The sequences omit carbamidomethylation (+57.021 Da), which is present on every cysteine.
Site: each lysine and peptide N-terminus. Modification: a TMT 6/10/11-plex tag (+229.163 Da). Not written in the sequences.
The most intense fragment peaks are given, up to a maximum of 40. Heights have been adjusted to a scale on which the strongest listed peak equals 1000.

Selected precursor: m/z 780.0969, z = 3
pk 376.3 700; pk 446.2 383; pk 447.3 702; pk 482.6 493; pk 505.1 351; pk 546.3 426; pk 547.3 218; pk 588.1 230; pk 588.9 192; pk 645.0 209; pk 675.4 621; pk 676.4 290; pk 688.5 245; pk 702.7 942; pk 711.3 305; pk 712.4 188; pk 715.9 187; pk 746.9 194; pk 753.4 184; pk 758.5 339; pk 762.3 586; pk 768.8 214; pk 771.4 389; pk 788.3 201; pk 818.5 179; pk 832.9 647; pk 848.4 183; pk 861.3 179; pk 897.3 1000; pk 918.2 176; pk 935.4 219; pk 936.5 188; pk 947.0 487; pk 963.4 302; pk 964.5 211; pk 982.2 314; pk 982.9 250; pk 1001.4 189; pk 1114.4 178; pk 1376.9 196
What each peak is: y1 +K (376.3); y2 +A (447.3); y3 +V (546.3); y4 +E (675.4); y5 +L (788.3); y10^2 (688.5); b5 (711.3); b6 +H (848.4); b7 +D (963.4); b9^2 +PD (588.1); b10^2 +L (645.0); b11^2 +D (702.7); b13^2 +FL (832.9); b14^2 +E (897.3); b16^2 +VA (982.2); y5-NH3 (771.4); y6 or a7 (935.4); y4 isotope (676.4); b7 isotope (964.5)
Matches:
1) AEAPLHDPDLDFLEVAK (high)
Modifications: only the fixed ones
Formula: C101[13C]8H170N22[15N]2O32
Intensity explained: 59%
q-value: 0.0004
Organism: Homo sapiens
Observed mass: 2337.269 Da

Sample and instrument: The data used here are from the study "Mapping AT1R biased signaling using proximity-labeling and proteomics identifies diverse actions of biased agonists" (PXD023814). Sample origin: Homo sapiens. Experimental condition: material: cells (streptavidin-enriched proximity-labeled proteins); genotype: doxycycline-inducible AT1R-APEX overexpression; extract: biotin-streptavidin enrichment; method: TMT multiplexed labeling, Orbitrap. Cleaved with trypsin. Method used for fragmentation: CID. Fragment m/z values are accurate only to about 0.5.